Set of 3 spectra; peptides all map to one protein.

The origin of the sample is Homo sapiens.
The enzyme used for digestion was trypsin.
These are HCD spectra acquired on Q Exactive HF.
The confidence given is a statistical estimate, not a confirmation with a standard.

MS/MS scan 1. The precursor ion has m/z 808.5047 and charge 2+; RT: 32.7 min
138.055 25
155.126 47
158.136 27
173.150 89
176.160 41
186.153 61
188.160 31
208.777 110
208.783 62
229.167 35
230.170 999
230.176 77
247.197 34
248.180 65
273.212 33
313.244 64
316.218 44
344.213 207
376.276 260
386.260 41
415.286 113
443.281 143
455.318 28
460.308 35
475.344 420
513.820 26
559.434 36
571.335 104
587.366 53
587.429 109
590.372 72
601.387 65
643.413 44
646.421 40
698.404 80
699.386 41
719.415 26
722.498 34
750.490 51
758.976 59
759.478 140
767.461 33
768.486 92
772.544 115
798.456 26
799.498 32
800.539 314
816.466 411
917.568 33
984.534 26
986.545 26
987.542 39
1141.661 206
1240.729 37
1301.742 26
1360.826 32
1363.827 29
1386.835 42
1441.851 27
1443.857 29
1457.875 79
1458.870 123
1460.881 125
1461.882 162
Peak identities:
376.28  y1
475.34  y2
590.37  y3
719.42  y4
816.47  y5
587.37  y6 2+
344.21  b1
443.28  b2
800.54  b3
513.82  b5 2+
1141.66  b6
571.34  b6 2+
1240.73  b7
798.46  y5-H2O
316.22  a1
415.29  a2
772.54  a3
799.50  prec-H2O 2+
455.32  internal-K(+229.16)P
699.39  internal-K(+229.16)PED
230.17  tag ion
What it could be:
1. (+229.16)-NVK(+229.16)PEDVK(+229.16), secure, 99%

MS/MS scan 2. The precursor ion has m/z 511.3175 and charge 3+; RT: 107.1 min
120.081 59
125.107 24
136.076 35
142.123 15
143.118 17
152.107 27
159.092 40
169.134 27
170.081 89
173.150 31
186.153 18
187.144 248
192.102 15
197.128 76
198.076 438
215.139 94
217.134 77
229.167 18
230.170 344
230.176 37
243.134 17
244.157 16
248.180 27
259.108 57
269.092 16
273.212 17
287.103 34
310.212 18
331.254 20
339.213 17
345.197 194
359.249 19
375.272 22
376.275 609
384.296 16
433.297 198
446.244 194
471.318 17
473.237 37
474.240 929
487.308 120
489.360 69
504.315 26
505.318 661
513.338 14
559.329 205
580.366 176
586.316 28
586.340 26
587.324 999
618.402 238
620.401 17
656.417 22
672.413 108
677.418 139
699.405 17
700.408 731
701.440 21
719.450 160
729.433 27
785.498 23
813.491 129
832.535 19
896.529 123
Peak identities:
376.28  y1
505.32  y2
618.40  y3
719.45  y4
832.54  y5
345.20  b1
474.24  b2
587.32  b3
700.41  b4
813.49  b5
359.25  y1-NH3
487.31  y2-H2O
244.16  y2-H2O 2+
701.44  y4-H2O
896.53  b6-H2O
446.24  a2
559.33  a3
672.41  a4
785.50  a5
187.14  internal-LT-CO
197.13  internal-LT-H2O
215.14  internal-LT
243.13  internal-EI
230.17  tag ion
What it could be:
1. (+229.16)-DEILLTLEK(+229.16), secure, 99%

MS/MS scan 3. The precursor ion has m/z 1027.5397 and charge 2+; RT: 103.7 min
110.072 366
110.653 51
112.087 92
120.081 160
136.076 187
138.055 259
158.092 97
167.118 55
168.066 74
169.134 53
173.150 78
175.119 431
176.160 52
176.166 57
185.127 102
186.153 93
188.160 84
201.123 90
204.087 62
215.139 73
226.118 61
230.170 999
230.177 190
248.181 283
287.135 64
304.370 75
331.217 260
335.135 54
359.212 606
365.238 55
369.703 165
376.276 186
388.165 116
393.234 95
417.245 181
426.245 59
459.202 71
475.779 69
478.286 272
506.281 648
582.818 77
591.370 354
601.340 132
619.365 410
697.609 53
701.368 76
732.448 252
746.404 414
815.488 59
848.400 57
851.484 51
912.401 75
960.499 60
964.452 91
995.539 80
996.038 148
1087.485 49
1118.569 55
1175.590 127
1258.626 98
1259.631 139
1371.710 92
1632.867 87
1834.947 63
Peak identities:
175.12  y1
417.25  y3
746.40  y6
960.50  y8
1118.57  y10
1175.59  y11
359.21  b1
506.28  b2
619.37  b3
732.45  b4
158.09  y1-NH3
287.14  y2-NH3
1258.63  y12-CH4SO
1371.71  y13-CH4SO
815.49  b5-CH4SO
331.22  a1
478.29  a2
591.37  a3
995.54  prec-CH4SO 2+
201.12  internal-TV
112.09  imm(R-NH3)
120.08  imm(F)
230.17  tag ion
996.04  prec-CH4SO 2+ M+1
1259.63  y12-CH4SO M+1
What it could be:
1. (+229.16)-EFILM(+15.99)GGTVDTVELER, secure, 99%

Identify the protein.
Mitochondrial-processing peptidase subunit alpha (PMPCA, Q10713).

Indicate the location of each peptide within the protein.
DEILLTLEK (127-135), EFILMGGTVDTVELER (411-426), NVKPEDVK (471-478).

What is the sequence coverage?
The peptides include 33 of the 525 residues of the protein (6%).